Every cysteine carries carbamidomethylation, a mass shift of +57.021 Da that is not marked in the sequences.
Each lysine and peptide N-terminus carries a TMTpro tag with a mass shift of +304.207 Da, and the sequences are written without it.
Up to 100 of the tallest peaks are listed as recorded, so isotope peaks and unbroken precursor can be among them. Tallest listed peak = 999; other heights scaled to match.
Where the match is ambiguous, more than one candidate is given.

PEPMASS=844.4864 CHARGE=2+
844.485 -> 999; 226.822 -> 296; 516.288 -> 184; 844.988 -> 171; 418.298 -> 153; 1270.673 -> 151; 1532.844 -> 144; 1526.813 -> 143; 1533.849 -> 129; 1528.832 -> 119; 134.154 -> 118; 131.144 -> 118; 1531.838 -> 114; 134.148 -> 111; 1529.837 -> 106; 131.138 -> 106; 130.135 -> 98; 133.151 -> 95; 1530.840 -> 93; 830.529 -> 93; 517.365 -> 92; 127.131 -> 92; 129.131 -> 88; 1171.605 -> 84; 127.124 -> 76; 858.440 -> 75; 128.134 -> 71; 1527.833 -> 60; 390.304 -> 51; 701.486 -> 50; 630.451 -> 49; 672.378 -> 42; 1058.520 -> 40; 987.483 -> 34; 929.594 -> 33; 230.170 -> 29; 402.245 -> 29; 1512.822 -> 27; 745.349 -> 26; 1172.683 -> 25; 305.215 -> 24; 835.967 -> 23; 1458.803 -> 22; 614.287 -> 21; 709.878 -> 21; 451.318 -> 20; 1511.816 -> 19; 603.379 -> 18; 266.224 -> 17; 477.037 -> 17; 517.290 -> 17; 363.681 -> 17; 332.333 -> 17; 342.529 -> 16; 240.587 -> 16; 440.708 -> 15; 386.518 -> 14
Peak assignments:
ion	m/z
tag reporter	127.124
tag reporter	127.131
tag reporter	128.134
tag reporter	129.131
tag reporter	130.135
tag reporter	131.138
tag reporter	131.144
tag reporter	133.151
tag reporter	134.148
tag reporter	134.154
intact tag	305.215
a1	390.304
y4	402.245
b1	418.298
y5	516.288
y5+i	517.290
b2	517.365
y6-NH3	614.287
b3	630.451
b4	701.486
b5	830.529
precursor-NH3^2	835.967
precursor^2	844.485
precursor^2+i	844.988
y8	858.440
b6	929.594
y9	987.483
y10	1058.520
y11	1171.605
b8	1172.683
y12	1270.673
Best hit: IVLAEVQDNGIGR
Probability correct: 99%
Mods: only the fixed ones | Formula: C67[13C]7H127N19[15N]2O23 | Calculated mass: 1686.9589 Da | Bond coverage: 8 of 12 | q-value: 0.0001 | Protein: Alkyl hydroperoxide reductase C (ahpC, Q6MK92) | Neutral mass: 1686.958 Da | Order taken from the database: Q7-D8, G10-R13

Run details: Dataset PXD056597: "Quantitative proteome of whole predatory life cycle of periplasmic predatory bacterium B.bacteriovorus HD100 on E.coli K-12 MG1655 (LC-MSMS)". Sampled organism(s): Bdellovibrio bacteriovorus HD100. Sample details: strain: HD100 and K-12 MG1655; material: cell pellet; genotype: wild type; medium: Ca/HEPES buffer. Proteins were subjected to digestion with trypsin. Measurements were performed with Orbitrap Fusion Lumos as the instrument.